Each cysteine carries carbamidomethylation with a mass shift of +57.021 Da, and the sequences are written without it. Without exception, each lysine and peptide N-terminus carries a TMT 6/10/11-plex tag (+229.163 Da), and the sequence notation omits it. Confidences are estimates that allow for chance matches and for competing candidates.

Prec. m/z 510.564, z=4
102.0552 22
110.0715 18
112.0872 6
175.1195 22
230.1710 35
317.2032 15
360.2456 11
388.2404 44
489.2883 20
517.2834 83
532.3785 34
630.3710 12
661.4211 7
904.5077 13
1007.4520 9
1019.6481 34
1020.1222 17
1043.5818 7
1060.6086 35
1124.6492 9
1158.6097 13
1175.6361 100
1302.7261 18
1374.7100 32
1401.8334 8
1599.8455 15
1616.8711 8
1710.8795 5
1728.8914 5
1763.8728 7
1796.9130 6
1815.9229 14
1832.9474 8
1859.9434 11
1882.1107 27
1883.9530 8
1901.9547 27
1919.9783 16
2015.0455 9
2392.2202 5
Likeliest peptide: AKHAEELAAQKR
Confidence: probable
Modified residues: only the fixed ones
Calculated monoisotopic mass: 2038.2256 Da
Bond coverage: 3 of 11
Protein: Cyclin-T1 (CCNT1, O60563)
Position in protein: 394-405
Taxon: Homo sapiens
Observed mass: 2038.227 Da
Residues the ladder does not order: A1-E6, L7-Q10
Explained peaks: {"y1": 175.1195, "y2": 532.3785, "b6": 1124.6492, "prec²⁺": 1020.1222, "immonium E": 102.0552, "immonium H": 110.0715, "immonium R-NH3": 112.0872, "intact tag": 230.1710}

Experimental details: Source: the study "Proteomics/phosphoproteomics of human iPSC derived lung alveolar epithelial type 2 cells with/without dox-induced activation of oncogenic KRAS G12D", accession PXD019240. The sample was prepared from Homo sapiens. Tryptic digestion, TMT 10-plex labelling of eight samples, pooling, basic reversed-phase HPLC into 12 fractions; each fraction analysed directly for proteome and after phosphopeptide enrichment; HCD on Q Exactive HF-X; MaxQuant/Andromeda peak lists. Sample details: strain: iPSC line with NKX2-1 GFP and SFTPC tdTomato reporters; material: iPSC-derived alveolar epithelial type 2 cells; genotype: doxycycline-inducible KRAS G12D in AAVS1; extract: whole proteome; tmt mix: doxycycline vs vehicle. Protease used: trypsin. Instrument = Q Exactive HF-X. Fragment peaks have been charge-reduced to 1+ wherever their charge could be determined.